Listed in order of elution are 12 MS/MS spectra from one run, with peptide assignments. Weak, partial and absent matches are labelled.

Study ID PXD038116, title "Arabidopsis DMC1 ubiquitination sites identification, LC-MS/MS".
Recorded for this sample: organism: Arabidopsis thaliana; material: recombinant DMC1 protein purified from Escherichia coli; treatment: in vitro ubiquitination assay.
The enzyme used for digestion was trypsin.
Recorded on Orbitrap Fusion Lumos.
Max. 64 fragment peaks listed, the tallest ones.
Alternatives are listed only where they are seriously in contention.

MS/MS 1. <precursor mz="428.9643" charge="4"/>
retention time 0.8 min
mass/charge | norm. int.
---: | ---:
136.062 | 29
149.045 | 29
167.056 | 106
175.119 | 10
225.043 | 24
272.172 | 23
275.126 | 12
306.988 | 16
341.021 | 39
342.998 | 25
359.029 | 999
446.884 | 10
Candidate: not identified

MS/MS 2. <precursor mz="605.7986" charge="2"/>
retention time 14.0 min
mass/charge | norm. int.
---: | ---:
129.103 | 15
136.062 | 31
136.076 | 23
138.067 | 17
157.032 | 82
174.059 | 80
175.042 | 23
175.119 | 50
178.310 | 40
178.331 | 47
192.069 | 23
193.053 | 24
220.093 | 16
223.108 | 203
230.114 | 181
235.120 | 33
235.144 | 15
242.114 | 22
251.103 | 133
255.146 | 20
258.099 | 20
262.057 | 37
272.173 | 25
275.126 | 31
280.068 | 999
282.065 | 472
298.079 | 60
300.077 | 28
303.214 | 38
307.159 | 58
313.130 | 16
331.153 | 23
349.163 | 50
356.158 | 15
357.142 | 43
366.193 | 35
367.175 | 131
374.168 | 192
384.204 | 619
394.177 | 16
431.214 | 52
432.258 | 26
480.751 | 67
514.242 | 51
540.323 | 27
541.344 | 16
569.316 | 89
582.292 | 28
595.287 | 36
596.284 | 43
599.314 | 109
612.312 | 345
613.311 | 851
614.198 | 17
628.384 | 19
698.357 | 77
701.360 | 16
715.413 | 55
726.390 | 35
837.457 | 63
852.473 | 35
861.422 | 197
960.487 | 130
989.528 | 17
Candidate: SYVYEHEKR
P(correct): 99%
Interpreted peaks: 175.119 is y1 +R, 303.214 is y2 +K, 432.258 is y3 +E, 569.316 is y4 +H, 698.357 is y5 +E, 861.422 is y6 +Y, 431.214 is y6(2+), 960.487 is y7 +V, 480.751 is y7(2+), 251.103 is b2 +SY, 223.108 is a2, 136.076 is Y immonium

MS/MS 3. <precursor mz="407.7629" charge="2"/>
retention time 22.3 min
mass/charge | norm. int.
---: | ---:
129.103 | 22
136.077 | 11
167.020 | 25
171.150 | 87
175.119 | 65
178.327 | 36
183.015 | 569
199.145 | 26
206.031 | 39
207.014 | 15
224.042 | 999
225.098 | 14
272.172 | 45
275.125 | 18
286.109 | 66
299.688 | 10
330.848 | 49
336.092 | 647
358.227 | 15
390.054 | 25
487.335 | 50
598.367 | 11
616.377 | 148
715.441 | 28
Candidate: VVEALKR
P(correct): 85%
Interpreted peaks: 175.119 is y1 +R, 487.335 is y4 +ALK, 616.377 is y5 +E, 715.441 is y6 +V, 358.227 is y6(2+), 199.145 is b2 +VV, 598.367 is y5-18, 299.688 is y5-18(2+), 171.150 is a2

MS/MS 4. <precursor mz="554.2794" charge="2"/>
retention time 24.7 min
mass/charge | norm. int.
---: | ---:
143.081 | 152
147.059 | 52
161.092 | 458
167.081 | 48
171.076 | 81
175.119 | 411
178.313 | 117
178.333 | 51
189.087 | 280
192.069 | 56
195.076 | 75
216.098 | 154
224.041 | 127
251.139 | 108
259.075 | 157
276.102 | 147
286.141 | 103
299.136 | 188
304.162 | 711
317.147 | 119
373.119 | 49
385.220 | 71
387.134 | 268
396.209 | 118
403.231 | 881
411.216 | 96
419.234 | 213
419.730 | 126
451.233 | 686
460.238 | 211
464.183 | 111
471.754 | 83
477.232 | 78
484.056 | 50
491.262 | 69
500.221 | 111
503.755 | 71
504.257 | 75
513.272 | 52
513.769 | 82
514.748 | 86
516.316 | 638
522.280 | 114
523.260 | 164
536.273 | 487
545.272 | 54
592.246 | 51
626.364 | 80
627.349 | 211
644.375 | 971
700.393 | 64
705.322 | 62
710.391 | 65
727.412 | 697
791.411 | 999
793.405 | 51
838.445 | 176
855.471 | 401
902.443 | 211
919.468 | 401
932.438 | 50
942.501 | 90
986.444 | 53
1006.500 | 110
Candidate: TSQM[Oxidation]QLVER
P(correct): 99%
Interpreted peaks: 175.119 is y1 +R, 304.162 is y2 +E, 403.231 is y3 +V, 516.316 is y4 +L, 644.375 is y5 +Q, 791.411 is y6 +M[Oxidation], 396.209 is y6(2+), 919.468 is y7 +Q, 460.238 is y7(2+), 1006.500 is y8 +S, 503.755 is y8(2+), 189.087 is b2 +TS, 317.147 is b3 +Q, 464.183 is b4 +M[Oxidation], 592.246 is b5 +Q, 705.322 is b6 +L, 385.220 is y3-18, 626.364 is y5-18, 627.349 is y5-17, 727.412 is y6-64, 855.471 is y7-64, 902.443 is y7-17, 451.233 is y7-18(2+), 942.501 is y8-64, 471.754 is y8-64(2+), 171.076 is b2-18, 299.136 is b3-18, 161.092 is a2, 522.280 is p-64(2+), 545.272 is p-18(2+), 216.098 is internal-SQ, 276.102 is internal-QM[Oxidation], 504.257 is y8(2+) 13C

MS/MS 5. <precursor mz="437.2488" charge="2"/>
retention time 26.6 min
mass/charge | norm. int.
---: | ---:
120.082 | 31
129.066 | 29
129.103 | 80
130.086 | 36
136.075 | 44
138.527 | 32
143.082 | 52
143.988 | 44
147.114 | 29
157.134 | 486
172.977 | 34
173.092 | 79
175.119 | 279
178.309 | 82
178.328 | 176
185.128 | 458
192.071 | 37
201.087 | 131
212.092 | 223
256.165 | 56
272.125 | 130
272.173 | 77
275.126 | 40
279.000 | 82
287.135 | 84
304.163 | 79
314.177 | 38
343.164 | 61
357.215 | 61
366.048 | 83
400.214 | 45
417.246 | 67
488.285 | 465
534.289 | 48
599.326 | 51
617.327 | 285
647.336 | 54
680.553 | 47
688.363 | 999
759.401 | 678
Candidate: LAAEAIER via the M+1 peak
P(correct): 99%
Interpreted peaks: 175.119 is y1 +R, 304.163 is y2 +E, 417.246 is y3 +I, 488.285 is y4 +A, 617.327 is y5 +E, 688.363 is y6 +A, 759.401 is y7 +A, 185.128 is b2 +LA, 256.165 is b3 +A, 287.135 is y2-17, 157.134 is a2, 143.082 is internal-AA, 173.092 is internal-AE-28, 201.087 is internal-AE, 272.125 is internal-AAE, 343.164 is internal-AAEA

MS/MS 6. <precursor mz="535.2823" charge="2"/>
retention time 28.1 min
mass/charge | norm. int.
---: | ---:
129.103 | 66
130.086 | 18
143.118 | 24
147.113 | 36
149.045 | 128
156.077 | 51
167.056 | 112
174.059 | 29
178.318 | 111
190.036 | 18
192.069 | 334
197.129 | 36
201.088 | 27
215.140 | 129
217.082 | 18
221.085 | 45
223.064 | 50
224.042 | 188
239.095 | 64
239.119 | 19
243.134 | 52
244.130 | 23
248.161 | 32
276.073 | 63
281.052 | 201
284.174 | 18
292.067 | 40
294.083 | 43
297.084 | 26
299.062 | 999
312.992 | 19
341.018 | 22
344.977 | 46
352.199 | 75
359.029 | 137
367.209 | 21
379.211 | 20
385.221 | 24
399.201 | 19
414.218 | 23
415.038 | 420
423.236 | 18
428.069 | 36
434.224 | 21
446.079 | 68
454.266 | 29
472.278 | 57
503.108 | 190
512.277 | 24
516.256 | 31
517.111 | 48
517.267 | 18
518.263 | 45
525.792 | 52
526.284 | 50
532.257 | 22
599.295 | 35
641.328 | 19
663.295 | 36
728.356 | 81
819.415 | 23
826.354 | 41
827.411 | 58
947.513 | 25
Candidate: EIVSELDKH
P(correct): 90%
Interpreted peaks: 156.077 is y1 +H, 284.174 is y2 +K, 399.201 is y3 +D, 512.277 is y4 +L, 641.328 is y5 +E, 728.356 is y6 +S, 414.218 is y7(2+) +V, 243.134 is b2 +EI, 215.140 is a2, 526.284 is p-18(2+)

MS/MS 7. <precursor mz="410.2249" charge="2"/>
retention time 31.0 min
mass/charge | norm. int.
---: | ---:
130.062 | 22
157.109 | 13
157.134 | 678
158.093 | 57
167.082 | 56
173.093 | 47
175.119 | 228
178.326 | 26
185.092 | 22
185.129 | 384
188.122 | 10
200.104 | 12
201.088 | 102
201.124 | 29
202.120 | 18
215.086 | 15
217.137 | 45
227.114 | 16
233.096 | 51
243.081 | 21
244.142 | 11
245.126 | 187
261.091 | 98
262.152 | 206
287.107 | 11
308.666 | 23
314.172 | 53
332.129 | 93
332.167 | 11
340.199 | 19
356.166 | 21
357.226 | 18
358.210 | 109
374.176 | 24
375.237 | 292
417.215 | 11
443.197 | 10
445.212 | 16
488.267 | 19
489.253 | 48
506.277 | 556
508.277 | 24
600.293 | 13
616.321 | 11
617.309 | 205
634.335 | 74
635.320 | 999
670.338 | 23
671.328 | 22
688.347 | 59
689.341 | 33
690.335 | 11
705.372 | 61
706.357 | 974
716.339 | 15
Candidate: LAQ[Deamidated]MLSR
P(correct): 99%
Interpreted peaks: 175.119 is y1 +R, 262.152 is y2 +S, 375.237 is y3 +L, 506.277 is y4 +M, 635.320 is y5 +Q[Deamidated], 706.357 is y6 +A, 185.129 is b2 +LA, 314.172 is b3 +Q[Deamidated], 445.212 is b4 +M, 157.109 is y1-18, 158.093 is y1-17, 244.142 is y2-18, 245.126 is y2-17, 357.226 is y3-18, 358.210 is y3-17, 488.267 is y4-18, 489.253 is y4-17, 617.309 is y5-18, 688.347 is y6-18, 157.134 is a2, 417.215 is a4, 173.093 is internal-AQ[Deamidated]-28, 201.088 is internal-AQ[Deamidated], 201.124 is internal-LS, 233.096 is internal-Q[Deamidated]M-28, 261.091 is internal-Q[Deamidated]M, 332.129 is internal-AQ[Deamidated]M, 332.167 is internal-MLS, 374.176 is internal-Q[Deamidated]ML

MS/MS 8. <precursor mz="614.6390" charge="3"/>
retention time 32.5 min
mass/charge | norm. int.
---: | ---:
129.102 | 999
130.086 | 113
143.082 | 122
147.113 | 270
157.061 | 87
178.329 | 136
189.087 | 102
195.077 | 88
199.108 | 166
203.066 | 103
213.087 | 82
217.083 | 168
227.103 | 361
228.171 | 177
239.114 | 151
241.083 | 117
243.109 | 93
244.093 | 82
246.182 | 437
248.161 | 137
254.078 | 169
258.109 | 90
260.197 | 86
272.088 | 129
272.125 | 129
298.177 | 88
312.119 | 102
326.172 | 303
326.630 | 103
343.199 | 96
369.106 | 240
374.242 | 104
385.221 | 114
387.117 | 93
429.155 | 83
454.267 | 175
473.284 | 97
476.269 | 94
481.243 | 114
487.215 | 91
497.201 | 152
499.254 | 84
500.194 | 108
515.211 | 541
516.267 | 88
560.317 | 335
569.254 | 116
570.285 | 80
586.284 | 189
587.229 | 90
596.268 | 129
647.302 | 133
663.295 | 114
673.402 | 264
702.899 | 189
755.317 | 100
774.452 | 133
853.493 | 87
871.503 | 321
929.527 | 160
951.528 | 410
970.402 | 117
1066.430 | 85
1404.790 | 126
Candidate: AADSC[Propionamide]HVSQPTLSGQIR via the M+1 peak
P(correct): 99%
Interpreted peaks: 473.284 is y4, 560.317 is y5 +S, 673.402 is y6 +L, 774.452 is y7 +T, 871.503 is y8 +P, 143.082 is b2 +AA, 258.109 is b3 +D, 755.317 is b7, 970.402 is b9 +SQ, 853.493 is y8-18

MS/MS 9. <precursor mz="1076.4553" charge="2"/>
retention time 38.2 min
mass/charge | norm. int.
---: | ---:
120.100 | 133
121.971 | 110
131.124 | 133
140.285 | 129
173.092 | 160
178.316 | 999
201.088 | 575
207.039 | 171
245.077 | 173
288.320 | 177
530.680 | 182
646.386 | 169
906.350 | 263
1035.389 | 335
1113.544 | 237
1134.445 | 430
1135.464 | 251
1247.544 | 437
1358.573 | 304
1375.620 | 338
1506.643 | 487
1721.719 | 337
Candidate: AEETSQMQLVEREENDED
P(correct): 90%
Interpreted peaks: 906.350 is y7, 1035.389 is y8 +E, 1134.445 is y9 +V, 1247.544 is y10 +L, 1375.620 is y11 +Q, 1506.643 is y12 +M, 1721.719 is y14 +SQ, 201.088 is b2 +AE, 245.077 is y2-18, 1358.573 is y11-17, 173.092 is a2

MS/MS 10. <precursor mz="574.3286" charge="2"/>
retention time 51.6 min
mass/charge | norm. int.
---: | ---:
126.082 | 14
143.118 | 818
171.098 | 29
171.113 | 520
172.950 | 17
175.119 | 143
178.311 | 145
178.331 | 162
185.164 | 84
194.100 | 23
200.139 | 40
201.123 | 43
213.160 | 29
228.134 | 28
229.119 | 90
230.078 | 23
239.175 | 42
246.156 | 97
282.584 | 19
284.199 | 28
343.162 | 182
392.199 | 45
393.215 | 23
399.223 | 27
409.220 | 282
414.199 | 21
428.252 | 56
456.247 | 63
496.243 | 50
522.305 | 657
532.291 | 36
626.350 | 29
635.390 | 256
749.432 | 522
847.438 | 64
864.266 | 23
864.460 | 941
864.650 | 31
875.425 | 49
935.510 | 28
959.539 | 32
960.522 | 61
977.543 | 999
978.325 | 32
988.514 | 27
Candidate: AVLDNIIYAR
P(correct): 99%
Interpreted peaks: 175.119 is y1 +R, 246.156 is y2 +A, 409.220 is y3 +Y, 522.305 is y4 +I, 635.390 is y5 +I, 749.432 is y6 +N, 864.460 is y7 +D, 977.543 is y8 +L, 171.113 is b2 +AV, 284.199 is b3 +L, 399.223 is b4 +D, 626.350 is b6 +NI, 847.438 is y7-17, 959.539 is y8-18, 960.522 is y8-17, 496.243 is b5-17, 143.118 is a2, 185.164 is internal-VL-28, 200.139 is internal-NI-28, 201.123 is internal-LD-28, 213.160 is internal-VL, 228.134 is internal-NI, 229.119 is internal-LD, 230.078 is internal-DN, 343.162 is internal-LDN, 456.247 is internal-LDNI

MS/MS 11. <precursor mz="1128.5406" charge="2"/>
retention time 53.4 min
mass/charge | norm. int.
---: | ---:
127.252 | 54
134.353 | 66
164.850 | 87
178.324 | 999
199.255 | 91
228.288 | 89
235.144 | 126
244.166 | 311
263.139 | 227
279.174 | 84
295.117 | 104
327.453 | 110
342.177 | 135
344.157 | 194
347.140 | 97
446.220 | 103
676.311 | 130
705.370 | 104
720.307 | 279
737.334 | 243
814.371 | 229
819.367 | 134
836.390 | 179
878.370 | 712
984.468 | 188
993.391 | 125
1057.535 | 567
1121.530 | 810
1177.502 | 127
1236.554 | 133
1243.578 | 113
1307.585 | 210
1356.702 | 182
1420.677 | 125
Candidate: VYMTNQVIADPGGGM[Oxidation]FISDPK
P(correct): 85%
Interpreted peaks: 244.166 is y2 +PK, 446.220 is y4 +SD, 1121.530 is y11, 1236.554 is y12 +D, 1307.585 is y13 +A, 1420.677 is y14 +I, 263.139 is b2 +VY, 737.334 is b6, 836.390 is b7 +V, 1057.535 is y11-64, 720.307 is b6-17, 819.367 is b7-17, 235.144 is a2, 342.177 is internal-NQV, 344.157 is internal-TNQ, 347.140 is internal-MTN

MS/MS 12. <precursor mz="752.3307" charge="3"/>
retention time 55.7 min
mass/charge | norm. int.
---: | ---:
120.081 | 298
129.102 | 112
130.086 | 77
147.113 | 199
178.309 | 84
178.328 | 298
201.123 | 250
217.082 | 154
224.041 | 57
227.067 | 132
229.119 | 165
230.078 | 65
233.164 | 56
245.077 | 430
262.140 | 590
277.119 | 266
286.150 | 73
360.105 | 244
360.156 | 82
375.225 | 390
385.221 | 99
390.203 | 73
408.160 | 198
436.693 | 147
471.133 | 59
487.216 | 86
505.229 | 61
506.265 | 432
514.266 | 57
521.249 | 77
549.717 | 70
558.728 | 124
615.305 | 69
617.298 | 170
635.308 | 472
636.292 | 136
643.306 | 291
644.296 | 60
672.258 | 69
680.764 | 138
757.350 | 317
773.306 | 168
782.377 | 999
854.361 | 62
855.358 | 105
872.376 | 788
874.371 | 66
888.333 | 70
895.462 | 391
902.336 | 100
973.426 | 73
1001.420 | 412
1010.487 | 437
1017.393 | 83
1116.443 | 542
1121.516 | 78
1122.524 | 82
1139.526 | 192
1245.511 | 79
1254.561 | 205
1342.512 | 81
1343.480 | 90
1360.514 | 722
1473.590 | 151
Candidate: VEREENDEDEDLFEMIDK
P(correct): 99%
Interpreted peaks: 147.113 is y1 +K, 262.140 is y2 +D, 375.225 is y3 +I, 506.265 is y4 +M, 635.308 is y5 +E, 782.377 is y6 +F, 895.462 is y7 +L, 1010.487 is y8 +D, 1139.526 is y9 +E, 1254.561 is y10 +D, 229.119 is b2 +VE, 385.221 is b3 +R, 514.266 is b4 +E, 643.306 is b5 +E, 757.350 is b6 +N, 872.376 is b7 +D, 436.693 is b7(2+), 1001.420 is b8 +E, 1116.443 is b9 +D, 558.728 is b9(2+), 1360.514 is b11 +ED, 680.764 is b11(2+), 1473.590 is b12 +L, 129.102 is y1-18, 130.086 is y1-17, 617.298 is y5-18, 1121.516 is y9-18, 854.361 is b7-18, 855.358 is b7-17, 549.717 is b9-18(2+), 1342.512 is b11-18, 1343.480 is b11-17, 201.123 is a2, 973.426 is a8, 217.082 is internal-DE-28, 227.067 is internal-DE-18, 230.078 is internal-ND, 245.077 is internal-DE, 277.119 is internal-FE, 286.150 is internal-ER, 360.105 is internal-DED, 390.203 is internal-LFE, 408.160 is internal-FEM, 505.229 is internal-EDLF, 120.081 is F immonium, 1122.524 is y9-18 13C